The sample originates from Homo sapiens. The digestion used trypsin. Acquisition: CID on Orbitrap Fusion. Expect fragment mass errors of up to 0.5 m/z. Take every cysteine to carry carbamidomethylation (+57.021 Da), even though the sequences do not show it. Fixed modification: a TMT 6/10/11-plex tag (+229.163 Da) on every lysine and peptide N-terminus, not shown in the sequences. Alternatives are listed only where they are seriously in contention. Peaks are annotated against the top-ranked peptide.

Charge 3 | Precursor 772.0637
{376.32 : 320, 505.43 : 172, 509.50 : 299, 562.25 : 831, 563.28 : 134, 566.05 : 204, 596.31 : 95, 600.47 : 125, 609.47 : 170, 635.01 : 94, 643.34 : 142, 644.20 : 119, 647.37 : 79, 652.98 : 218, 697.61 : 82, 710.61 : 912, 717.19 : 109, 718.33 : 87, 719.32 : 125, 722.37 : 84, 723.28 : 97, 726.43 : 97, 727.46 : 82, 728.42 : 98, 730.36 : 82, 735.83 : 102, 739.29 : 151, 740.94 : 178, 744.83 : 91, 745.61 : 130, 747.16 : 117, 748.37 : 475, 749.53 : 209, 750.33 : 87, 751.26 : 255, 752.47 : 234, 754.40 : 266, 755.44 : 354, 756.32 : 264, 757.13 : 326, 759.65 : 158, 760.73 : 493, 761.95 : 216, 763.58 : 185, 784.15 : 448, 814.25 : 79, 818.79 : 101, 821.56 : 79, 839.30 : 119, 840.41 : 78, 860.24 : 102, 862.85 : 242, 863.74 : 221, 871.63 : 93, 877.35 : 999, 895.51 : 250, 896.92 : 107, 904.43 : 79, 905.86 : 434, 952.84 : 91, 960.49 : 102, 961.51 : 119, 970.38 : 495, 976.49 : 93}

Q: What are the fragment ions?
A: 376.32 (y1); 505.43 (y2); 509.50 (b6(2+)); 562.25 (y3); 563.28 (y3 M+1); 566.05 (b7(2+)); 609.47 (b8(2+)); 643.34 (b3); 652.98 (b9(2+)); 710.61 (b10(2+)); 730.36 (y4-H2O); 748.37 (y4); 749.53 (y4 M+1); 784.15 (b11(2+)); 877.35 (b12(2+)); 895.51 (y5); 905.86 (b13(2+)); 960.49 (b5); 970.38 (b14(2+))

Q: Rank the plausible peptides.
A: {"HYLMWGLSSDFWGEK": "99%"}

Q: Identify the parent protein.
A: Complement C3 (C3, P01024), residues 1601 to 1615.

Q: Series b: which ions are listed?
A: b3, b5, b6, b7, b8, b9, b10, b11, b12, b13 and b14.